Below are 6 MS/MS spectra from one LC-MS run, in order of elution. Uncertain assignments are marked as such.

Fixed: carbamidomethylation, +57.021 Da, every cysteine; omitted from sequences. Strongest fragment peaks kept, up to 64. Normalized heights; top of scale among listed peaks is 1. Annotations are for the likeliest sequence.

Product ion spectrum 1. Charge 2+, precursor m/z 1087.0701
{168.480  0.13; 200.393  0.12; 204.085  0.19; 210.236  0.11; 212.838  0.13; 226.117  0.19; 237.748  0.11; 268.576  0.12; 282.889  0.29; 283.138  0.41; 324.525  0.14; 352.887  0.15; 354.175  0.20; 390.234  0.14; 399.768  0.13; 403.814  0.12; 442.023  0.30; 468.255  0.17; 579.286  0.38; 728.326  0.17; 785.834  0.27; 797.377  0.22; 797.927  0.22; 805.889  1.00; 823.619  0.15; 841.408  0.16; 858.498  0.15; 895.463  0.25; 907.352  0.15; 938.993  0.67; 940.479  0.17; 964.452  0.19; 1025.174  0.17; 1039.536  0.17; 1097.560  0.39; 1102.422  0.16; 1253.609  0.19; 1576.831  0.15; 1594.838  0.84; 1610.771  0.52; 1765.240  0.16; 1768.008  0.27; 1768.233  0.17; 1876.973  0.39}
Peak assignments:
y16: 1594.838
y19^2+: 938.993
internal QPG: 283.138
y19: 1876.973
y11: 1097.560
b6: 579.286
y9: 895.463
y16^2+: 797.927
y16-H2O: 1576.831
y4: 390.234
First choice: APQPGQPSTLVTTTTTTTTAAK
Probability: 60%

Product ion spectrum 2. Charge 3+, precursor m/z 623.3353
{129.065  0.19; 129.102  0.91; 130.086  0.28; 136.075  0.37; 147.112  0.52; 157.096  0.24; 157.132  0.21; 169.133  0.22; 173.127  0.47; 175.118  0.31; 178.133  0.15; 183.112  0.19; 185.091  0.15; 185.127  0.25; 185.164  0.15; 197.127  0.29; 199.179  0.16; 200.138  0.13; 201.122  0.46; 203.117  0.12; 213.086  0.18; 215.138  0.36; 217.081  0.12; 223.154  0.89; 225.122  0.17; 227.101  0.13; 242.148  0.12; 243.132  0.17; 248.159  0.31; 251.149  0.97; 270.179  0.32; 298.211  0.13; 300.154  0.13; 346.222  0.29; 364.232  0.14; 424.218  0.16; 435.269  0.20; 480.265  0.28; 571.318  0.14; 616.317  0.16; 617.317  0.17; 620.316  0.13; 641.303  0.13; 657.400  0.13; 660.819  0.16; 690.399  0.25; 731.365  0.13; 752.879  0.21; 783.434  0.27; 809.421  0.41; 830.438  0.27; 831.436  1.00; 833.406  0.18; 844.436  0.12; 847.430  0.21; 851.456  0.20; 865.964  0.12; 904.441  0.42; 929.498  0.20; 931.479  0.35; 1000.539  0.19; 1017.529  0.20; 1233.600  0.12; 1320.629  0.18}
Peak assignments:
b2: 251.149
y1-H2O: 129.102
a2: 223.154
y1: 147.112
y8: 904.441
y15^2+: 809.421
y2: 248.159
b3-H2O: 346.222
y1-NH3: 130.086
y14^2+: 752.879
b4: 435.269
b8: 851.456
y9: 1017.529
y12: 1320.629
y7: 833.406
y12^2+: 660.819
b3: 364.232
internal LLA: 298.211
y11: 1233.600
y16^2+: 865.964
First choice: HLLALSSELANARDETK
Probability: 99%
Calculated mass: 1866.9799 Da | Intensity explained: 41%

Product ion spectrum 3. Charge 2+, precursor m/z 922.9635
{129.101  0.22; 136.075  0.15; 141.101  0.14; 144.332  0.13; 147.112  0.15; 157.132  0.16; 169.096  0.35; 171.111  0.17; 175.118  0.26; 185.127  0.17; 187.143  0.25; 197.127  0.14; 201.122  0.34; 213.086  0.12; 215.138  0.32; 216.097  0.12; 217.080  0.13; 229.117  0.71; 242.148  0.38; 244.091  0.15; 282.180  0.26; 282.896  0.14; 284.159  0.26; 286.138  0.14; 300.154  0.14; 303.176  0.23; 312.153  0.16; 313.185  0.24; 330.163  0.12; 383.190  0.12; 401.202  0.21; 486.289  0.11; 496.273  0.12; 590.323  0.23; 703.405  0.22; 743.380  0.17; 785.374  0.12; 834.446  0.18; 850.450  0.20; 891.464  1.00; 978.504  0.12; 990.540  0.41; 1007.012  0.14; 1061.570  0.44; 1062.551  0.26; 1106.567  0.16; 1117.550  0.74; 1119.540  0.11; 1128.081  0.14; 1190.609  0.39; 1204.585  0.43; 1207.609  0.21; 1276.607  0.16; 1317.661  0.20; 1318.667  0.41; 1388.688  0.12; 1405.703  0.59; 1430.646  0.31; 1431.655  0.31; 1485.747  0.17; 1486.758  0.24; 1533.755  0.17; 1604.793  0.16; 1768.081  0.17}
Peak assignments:
y10: 1117.550
b2: 229.117
y11: 1204.585
a2: 201.122
y14 isotope: 1486.758
y1-H2O: 129.101
y12: 1317.661
y14: 1485.747
y14^2+: 743.380
y1: 147.112
y13: 1388.688
First choice: VEMPALSPTMEEGNIVK
Probability: 90%
Calculated mass: 1843.9060 Da | Intensity explained: 23%

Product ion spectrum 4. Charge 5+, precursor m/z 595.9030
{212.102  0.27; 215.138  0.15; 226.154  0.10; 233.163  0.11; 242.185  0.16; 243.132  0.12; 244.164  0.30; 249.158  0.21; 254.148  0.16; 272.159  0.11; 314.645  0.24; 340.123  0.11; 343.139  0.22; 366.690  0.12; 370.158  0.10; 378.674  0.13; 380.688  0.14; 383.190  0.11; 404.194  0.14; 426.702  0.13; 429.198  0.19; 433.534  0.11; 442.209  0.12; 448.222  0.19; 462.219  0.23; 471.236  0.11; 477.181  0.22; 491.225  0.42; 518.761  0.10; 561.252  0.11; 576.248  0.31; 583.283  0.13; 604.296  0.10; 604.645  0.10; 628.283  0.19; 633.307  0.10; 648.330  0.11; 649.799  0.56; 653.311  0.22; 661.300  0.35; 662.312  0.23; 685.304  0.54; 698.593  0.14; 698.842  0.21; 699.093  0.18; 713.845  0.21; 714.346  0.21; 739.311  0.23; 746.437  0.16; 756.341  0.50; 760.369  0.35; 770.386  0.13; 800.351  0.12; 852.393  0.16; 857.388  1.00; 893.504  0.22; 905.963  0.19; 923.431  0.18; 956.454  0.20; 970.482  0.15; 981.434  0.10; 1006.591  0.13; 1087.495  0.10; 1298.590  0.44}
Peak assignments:
y8: 857.388
y12^2+: 649.799
y6: 685.304
y7: 756.341
y12: 1298.590
y4: 491.225
b6: 661.300
b7: 760.369
y2: 244.164
internal PN: 212.102
y5^2+: 314.645
y7-NH3: 739.311
b8^2+: 462.219
b12^2+: 662.312
internal SDHH: 477.181
b12-H2O^2+: 653.311
internal PNM: 343.139
y13^2+ isotope: 714.346
y13^2+: 713.845
y9: 956.454
y8^2+: 429.198
y5: 628.283
y17^2+: 905.963
b8: 923.431
internal LK: 242.185
b3-H2O: 254.148
internal TL: 215.138
y18^2+: 970.482
y3: 404.194
b7^2+: 380.688
y7^2+: 378.674
y14^2+: 770.386
b10^2+: 583.283
internal LE: 243.132
internal PNMV: 442.209
internal KPNM: 471.236
internal SDH: 340.123
b3: 272.159
y12^3+: 433.534
y10: 1087.495
a6: 633.307
y2-H2O: 226.154
b9^2+: 518.761
y7-NH3^2+: 370.158
First choice: ALSDHHVYLEGTLLKPNMVTAGHSCPK
Probability: 99%
Calculated mass: 2974.4793 Da | Intensity explained: 77%

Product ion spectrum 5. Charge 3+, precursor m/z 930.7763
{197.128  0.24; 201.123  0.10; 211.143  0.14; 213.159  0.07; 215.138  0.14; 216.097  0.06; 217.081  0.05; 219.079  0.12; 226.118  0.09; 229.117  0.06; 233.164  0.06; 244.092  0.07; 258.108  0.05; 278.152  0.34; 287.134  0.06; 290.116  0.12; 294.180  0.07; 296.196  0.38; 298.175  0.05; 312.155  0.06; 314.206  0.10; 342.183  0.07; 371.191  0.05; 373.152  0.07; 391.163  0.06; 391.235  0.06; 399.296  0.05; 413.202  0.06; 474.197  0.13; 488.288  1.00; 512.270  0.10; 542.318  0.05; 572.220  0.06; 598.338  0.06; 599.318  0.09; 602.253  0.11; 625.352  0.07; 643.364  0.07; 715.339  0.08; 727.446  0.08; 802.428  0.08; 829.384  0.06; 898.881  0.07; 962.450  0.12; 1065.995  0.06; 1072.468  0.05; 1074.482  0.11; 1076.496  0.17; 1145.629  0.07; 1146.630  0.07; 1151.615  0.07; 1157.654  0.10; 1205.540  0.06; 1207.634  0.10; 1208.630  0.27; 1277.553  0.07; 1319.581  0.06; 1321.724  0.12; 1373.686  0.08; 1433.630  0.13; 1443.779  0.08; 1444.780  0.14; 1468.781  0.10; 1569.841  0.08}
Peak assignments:
y4: 488.288
b3-H2O: 296.196
y2: 278.152
b2-H2O: 197.128
y8: 1076.496
internal PI: 211.143
b2: 215.138
y11: 1433.630
internal PGFGD: 474.197
y7: 962.450
y18^2+: 1074.482
internal PGFGDQ: 602.253
b3: 314.206
internal TV: 201.123
internal QP: 226.118
y5-NH3: 599.318
y6: 802.428
b6-H2O: 625.352
internal PIM: 342.183
b6: 643.364
internal VI: 213.159
internal DQ: 244.092
internal DQ-CO: 216.097
internal ID: 229.117
y10: 1319.581
y9: 1205.540
y3: 391.235
b5: 542.318
internal DT: 217.081
First choice: LTVIDTPGFGDQINNENCWQPIMK
Probability: 99%
Calculated mass: 2789.3153 Da | Intensity explained: 59%

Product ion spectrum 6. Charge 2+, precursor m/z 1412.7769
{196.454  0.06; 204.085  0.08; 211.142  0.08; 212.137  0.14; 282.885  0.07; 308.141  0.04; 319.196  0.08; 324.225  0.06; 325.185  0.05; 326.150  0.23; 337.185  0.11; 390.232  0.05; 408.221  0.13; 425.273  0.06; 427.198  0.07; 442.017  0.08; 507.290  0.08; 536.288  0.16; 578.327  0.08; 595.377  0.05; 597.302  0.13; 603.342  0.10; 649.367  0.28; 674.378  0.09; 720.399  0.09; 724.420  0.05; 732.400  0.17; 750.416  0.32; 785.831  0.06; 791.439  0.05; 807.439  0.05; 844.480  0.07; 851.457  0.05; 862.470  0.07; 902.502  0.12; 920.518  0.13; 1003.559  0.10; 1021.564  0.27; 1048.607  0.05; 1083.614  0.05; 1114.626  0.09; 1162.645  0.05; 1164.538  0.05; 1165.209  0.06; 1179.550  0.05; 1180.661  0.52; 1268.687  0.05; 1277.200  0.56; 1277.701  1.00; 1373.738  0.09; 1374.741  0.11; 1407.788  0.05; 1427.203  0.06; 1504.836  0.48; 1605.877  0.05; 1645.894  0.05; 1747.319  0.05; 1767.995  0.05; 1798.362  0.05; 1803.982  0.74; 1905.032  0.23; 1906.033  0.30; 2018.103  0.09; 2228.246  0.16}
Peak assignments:
y28^2+ isotope: 1277.701
y21: 1803.982
y28^2+: 1277.200
y14: 1180.661
y18: 1504.836
y22 isotope: 1906.033
internal PPMPLL: 649.367
b10: 1021.564
internal PPM: 326.150
y22: 1905.032
internal PPMPL: 536.288
y25: 2228.246
b9: 920.518
b6: 597.302
internal PPAAA: 408.221
y21^2+: 902.502
internal PPAA: 337.185
b10-H2O: 1003.559
y7: 603.342
y23: 2018.103
y8: 674.378
y25^2+: 1114.626
internal PPAAAV: 507.290
internal PL: 211.142
y3: 319.196
internal TPPM: 427.198
y10: 844.480
internal PLLT: 425.273
internal PLL: 324.225
y13: 1083.614
internal PGGL: 325.185
y28-NH3^2+: 1268.687
b8: 807.439
y4: 390.232
y19: 1605.877
y14-H2O: 1162.645
y17: 1407.788
First choice: AVTPPMPLLTPTTPGGLPPAAAVAAAAATAK
Probability: 90%
Calculated mass: 2823.5568 Da | Intensity explained: 77%

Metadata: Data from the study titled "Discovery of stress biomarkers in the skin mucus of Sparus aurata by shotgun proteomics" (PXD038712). Species of origin: Sparus aurata. The sample: material: skin mucus; treatment: hypoxia. Enzyme used for proteolysis: trypsin. The peptides were measured on Q Exactive.